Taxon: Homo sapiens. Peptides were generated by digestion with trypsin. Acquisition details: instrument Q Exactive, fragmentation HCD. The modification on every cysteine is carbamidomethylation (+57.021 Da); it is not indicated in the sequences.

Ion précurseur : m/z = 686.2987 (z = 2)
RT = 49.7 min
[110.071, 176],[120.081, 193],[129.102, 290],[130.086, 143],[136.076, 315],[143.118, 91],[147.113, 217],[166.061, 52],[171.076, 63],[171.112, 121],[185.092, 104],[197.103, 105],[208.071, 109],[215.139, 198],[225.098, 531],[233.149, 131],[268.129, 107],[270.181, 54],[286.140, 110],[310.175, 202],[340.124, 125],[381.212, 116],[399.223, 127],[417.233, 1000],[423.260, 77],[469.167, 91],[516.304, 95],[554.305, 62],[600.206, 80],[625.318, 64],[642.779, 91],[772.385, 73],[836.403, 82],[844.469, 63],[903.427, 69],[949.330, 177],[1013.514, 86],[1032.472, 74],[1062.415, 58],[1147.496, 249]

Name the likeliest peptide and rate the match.
1) SHDEMFSDIYK (firm)

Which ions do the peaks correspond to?
  225.098 b2+
  136.076 Y immonium
  129.102 y1-H2O+
  1147.496 y9+
  147.113 y1+
  310.175 y2+
  120.081 F immonium
  949.330 b8+
  110.071 H immonium
  130.086 y1-NH3+
  340.124 b3+
  197.103 a2+
  469.167 b4+
  642.779 y10++
  600.206 b5+
  423.260 y3+
  1032.472 y8+
  772.385 y6+
  903.427 y7+
  625.318 y5+
  1062.415 b9+